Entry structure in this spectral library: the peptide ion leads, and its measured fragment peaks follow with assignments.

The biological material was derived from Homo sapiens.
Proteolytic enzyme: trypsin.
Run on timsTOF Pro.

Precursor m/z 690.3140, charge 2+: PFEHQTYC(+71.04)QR
217.136	139	a2
249.103	103	?
291.173	83	?
314.187	71	?
374.172	181	b3
382.733	81	?
390.178	82	?
390.234	104	?
442.172	147	?
468.186	88	?
477.225	172	y3
483.237	111	a4
486.209	118	?
490.262	118	?
495.224	70	y7-NH3++
503.731	231	y7++
504.234	302	?
504.770	95	?
505.262	143	?
511.230	102	b4
512.234	141	?
524.235	141	?
547.785	99	?
550.754	76	?
559.248	198	y8-H2O++
562.756	75	?
562.781	138	?
568.256	160	y8++
569.254	180	?
570.239	66	?
621.815	82	?
636.843	73	?
639.290	184	b5
639.328	166	?
640.286	356	y4
641.298	148	?
641.789	315	y9++
647.288	76	?
648.334	204	?
653.837	116	?
656.299	68	?
662.838	419	?
673.783	71	?
681.291	67	?
681.311	85	precursor-H2O++
681.801	107	precursor-NH3++
682.307	326	?
740.341	203	b6
741.333	749	y5
741.363	82	?
851.382	76	y6-H2O
852.372	73	y6-NH3
869.393	999	y6
991.505	76	?
1006.445	409	y7
1007.464	123	?
1100.447	68	?
1119.574	84	?
1124.544	84	?
1135.497	433	y8
1136.473	90	?
1169.910	84	?
1177.552	91	?
1282.542	98	?
Conf.: 0.99